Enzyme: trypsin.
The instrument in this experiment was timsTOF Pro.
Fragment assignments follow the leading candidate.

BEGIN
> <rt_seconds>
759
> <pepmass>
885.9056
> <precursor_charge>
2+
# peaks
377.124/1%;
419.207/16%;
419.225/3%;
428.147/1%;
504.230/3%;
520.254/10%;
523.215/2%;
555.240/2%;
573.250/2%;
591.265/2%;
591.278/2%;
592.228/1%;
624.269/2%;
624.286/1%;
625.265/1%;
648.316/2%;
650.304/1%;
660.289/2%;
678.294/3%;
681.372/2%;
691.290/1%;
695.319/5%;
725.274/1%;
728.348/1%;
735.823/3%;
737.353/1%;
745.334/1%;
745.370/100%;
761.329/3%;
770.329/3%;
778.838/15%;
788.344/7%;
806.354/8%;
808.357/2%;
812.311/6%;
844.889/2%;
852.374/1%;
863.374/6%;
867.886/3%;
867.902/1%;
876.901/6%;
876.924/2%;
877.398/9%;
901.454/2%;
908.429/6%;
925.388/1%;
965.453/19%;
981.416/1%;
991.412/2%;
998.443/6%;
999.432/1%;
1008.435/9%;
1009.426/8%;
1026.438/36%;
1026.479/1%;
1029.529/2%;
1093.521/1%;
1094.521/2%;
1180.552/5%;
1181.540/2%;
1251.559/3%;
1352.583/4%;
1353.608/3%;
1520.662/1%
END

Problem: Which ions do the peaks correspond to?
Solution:
  419.207 y3 +PM(ox)R
  520.254 y4 +T
  648.316 y5 +Q
  745.370 y6 +P
  908.429 y7 +Y
  965.453 y8 +G
  1093.521 y9 +Q
  1180.552 y10 +S
  778.838 y14++
  504.230 b5
  591.265 b6 +S
  678.294 b7 +S
  806.354 b8 +Q
  863.374 b9 +G
  1026.438 b10 +Y
  1251.559 b12 +PQ
  1352.583 b13 +T
  681.372 y6-CH4SO
  728.348 y6-NH3
  901.454 y8-CH4SO
  770.329 y14-NH3++
  573.250 b6-H2O
  660.289 b7-H2O
  788.344 b8-H2O
  1008.435 b10-H2O
  650.304 a7
  998.443 a10
  876.901 precursor-H2O++
  877.398 precursor-NH3++

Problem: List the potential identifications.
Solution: TLSSDSSQGYPQTPM(ox)R
Estimated confidence: near certain, 98%

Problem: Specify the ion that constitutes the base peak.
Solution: m/z 745.370: y6, the last 6 residues (PQTPMR), charge 1+.